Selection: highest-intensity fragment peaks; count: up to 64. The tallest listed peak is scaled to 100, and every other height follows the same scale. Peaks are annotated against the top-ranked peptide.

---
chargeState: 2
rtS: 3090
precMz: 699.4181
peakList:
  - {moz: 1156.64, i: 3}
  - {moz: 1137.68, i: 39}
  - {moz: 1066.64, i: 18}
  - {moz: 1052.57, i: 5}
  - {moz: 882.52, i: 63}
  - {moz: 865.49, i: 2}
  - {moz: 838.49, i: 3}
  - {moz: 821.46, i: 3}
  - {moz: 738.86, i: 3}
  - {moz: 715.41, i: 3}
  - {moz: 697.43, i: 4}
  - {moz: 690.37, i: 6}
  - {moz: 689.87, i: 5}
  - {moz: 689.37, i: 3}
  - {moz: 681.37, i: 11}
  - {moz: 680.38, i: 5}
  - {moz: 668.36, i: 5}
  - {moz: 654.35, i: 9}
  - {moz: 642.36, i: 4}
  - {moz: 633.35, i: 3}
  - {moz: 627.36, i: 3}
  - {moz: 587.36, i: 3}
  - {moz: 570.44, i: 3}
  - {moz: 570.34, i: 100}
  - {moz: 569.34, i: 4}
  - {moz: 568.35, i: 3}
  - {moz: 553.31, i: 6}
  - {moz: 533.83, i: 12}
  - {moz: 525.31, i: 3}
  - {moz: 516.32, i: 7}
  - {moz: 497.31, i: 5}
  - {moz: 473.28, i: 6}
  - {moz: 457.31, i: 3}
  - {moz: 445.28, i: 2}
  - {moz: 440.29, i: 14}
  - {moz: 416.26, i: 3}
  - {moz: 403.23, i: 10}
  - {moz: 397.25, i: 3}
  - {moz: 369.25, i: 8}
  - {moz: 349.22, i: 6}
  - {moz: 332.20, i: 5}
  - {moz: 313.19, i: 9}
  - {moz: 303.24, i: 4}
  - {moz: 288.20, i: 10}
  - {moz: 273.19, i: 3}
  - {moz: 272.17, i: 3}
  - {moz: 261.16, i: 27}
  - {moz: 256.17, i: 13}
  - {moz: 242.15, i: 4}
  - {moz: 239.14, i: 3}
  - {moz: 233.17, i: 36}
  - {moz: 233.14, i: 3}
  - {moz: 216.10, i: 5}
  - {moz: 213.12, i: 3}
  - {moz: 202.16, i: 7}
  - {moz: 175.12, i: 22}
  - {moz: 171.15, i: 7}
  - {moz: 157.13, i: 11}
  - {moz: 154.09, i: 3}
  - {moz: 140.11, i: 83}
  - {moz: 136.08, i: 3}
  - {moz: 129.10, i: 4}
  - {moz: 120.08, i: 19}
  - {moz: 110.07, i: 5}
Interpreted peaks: y1 = 175.12, y2 = 288.20, y3 = 416.26, y4 = 473.28, y5 = 570.34, y7 = 882.52, y8 = 1066.64, y8²⁺ = 533.83, y9 = 1137.68, y9²⁺ = 569.34, b2 = 261.16, b3 = 332.20, b4 = 516.32, y5-NH3 = 553.31, y6-NH3 = 681.37, y7-NH3 = 865.49, y8-NH3²⁺ = 525.31, a2 = 233.17, internal QL = 242.15, internal AK(prop) = 256.17, internal K(prop)Q = 313.19, internal K(prop)K(prop) = 369.25, internal FAK(prop) = 403.23, internal AK(prop)K(prop) = 440.29, internal K(prop)K(prop)Q = 497.31, internal AK(prop)K(prop)Q = 568.35, internal FAK(prop)K(prop) = 587.36, imm. F = 120.08
Proposed peptides:
1. LFAK(prop)K(prop)QPGQLR, probability 90%
Mods: propionylation on K4 and propionylation on K5; Cleavages seen: 8 of 10; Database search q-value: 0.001; Species: Homo sapiens; Neutral mass: 1396.822 Da

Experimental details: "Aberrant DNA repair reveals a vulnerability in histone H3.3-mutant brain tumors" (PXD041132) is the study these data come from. This one is from Homo sapiens. Sample details: strain: U2OS; material: cells (histone gel bands from total extract). Digestion protease: trypsin. The fragmentation method was HCD, and the measurements were made on Q Exactive HF.